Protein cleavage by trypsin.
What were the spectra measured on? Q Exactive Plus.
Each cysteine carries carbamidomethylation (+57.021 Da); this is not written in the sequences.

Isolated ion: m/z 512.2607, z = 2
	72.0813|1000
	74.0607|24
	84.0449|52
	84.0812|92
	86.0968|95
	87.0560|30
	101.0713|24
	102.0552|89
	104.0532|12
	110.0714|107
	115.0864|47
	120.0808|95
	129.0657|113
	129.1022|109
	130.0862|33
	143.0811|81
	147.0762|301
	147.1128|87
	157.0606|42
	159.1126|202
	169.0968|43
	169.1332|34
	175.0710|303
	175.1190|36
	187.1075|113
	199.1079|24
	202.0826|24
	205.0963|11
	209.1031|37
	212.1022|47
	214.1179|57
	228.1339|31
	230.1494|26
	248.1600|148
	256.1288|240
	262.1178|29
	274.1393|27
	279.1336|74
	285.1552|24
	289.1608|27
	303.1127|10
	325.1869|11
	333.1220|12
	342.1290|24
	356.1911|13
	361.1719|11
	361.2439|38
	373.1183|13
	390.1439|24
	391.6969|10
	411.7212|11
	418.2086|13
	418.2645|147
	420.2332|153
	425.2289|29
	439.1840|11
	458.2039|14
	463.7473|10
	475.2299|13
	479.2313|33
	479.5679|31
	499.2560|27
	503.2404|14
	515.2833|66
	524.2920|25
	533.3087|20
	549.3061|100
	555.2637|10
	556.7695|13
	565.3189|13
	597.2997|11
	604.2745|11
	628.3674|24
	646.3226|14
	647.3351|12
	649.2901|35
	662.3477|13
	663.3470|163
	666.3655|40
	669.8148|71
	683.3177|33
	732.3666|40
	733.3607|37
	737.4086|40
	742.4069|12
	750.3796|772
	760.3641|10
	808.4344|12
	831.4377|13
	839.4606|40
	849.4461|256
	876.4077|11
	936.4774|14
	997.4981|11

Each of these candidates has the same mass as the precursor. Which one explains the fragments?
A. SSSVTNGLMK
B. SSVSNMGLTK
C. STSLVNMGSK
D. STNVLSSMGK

Answer: B
How many b and y ions does each candidate match? 7 for A, 13 for B, 3 for C and 3 for D.

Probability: 99%
Interpreted peaks: 147.1128 is y1 +K; 248.1600 is y2 +T; 361.2439 is y3 +L; 418.2645 is y4 +G; 549.3061 is y5 +M; 663.3470 is y6 +N; 750.3796 is y7 +S; 849.4461 is y8 +V; 425.2289 is y8++; 936.4774 is y9 +S; 175.0710 is b2 +SS; 274.1393 is b3 +V; 361.1719 is b4 +S; 129.1022 is y1-H2O; 130.0862 is y1-NH3; 230.1494 is y2-H2O; 646.3226 is y6-NH3; 732.3666 is y7-H2O; 733.3607 is y7-NH3; 831.4377 is y8-H2O; 157.0606 is b2-H2O; 256.1288 is b3-H2O; 147.0762 is a2; 159.1126 is int SV-CO; 169.0968 is int SV-H2O; 187.1075 is int SV; 202.0826 is int SN; 303.1127 is int NMG; 333.1220 is int SNM; 390.1439 is int SNMG; 72.0813 is imm(V); 74.0607 is imm(T); 84.0812 is imm(K-NH3); 86.0968 is imm(L/I); 87.0560 is imm(N); 104.0532 is imm(M)